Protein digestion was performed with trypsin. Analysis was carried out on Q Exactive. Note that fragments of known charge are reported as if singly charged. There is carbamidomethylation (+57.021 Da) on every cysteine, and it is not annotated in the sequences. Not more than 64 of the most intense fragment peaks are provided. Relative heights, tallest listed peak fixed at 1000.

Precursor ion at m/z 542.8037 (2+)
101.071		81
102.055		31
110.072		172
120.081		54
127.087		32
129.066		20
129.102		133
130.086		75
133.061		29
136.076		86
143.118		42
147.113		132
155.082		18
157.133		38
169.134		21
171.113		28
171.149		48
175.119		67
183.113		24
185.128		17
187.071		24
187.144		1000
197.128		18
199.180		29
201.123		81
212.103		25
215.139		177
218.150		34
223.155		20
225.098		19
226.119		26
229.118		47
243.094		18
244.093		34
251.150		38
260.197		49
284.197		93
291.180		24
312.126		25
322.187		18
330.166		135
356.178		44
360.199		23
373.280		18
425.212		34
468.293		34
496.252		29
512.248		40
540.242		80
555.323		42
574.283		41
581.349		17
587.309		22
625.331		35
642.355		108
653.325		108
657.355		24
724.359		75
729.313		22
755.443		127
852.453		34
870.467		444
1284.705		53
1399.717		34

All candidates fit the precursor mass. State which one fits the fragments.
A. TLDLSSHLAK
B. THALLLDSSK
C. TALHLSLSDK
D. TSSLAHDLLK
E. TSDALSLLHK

A
Matched ions (b and y): 9 for A, 1 for B, 1 for C, 3 for D and 1 for E.

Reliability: 99%
Annotation: 187.14: a2 | 870.47: y8 | 215.14: b2 | 110.07: imm H | 330.17: b3 | 129.10: y1-H2O | 147.11: y1 | 755.44: y7 | 642.36: y6 | 201.12: y2-NH3 | 130.09: y1-NH3 | 229.12: int. LD | 555.32: y5 | 157.13: int. LA-CO | 251.15: int. HL | 625.33: y6-NH3 | 218.15: y2 | 852.45: y8-H2O | 468.29: y4 | 425.21: int. LSSH | 223.16: int. HL-CO | 225.10: int. SH | 322.19: int. HLA | 197.13: b2-H2O | 185.13: int. LA